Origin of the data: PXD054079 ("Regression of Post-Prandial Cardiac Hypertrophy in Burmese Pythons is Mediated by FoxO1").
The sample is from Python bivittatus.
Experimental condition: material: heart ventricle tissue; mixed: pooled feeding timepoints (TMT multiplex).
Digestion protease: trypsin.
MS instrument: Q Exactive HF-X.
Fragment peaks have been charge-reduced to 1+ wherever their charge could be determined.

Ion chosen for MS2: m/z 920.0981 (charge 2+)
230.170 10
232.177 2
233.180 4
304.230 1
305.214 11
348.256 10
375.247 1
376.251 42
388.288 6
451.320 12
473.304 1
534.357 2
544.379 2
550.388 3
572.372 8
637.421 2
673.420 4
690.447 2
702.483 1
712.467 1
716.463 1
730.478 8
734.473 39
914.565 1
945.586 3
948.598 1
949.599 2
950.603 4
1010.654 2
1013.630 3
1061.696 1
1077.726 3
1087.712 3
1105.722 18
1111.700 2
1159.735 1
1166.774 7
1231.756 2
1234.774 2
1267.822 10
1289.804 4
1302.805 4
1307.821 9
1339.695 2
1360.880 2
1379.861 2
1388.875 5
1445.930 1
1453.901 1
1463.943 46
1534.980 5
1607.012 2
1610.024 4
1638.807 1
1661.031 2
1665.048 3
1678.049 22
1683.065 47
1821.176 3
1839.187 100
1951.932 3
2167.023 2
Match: [+304.2071]-APVTK[+304.2071]PSVK[+304.2071] 0.99
Modified residues: a TMTpro tag on the N-terminus, a TMTpro tag on K5 and a TMTpro tag on K9
Formula: C66[13C]21H150N14[15N]6O21
Monoisotopic mass: 1838.1811 Da
Precursor mass error: +0.3 ppm
Cleavages seen: 8 of 8
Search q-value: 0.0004
Precursor neutral mass: 1838.182 Da
Fragment assignments: 1839.187 (prec); 1463.943 (y8); 376.251 (b1); 734.473 (y4); 1105.722 (b5); 451.320 (y1); 305.214 (intact tag); 348.256 (a1); 1267.822 (y6); 730.478 (int. PVTK[+304.2071]); 572.372 (b3); 1166.774 (y5); 1388.875 (b8); 673.420 (b4); 1289.804 (b7); 1077.726 (a5); 1087.712 (b5-18); 550.388 (y2); 544.379 (a3); 1360.880 (a8); 534.357 (int. TK[+304.2071]); 637.421 (y3); 1445.930 (y8-18); 716.463 (y4-18); 473.304 (b2); 914.565 (int. PVTK[+304.2071]PS)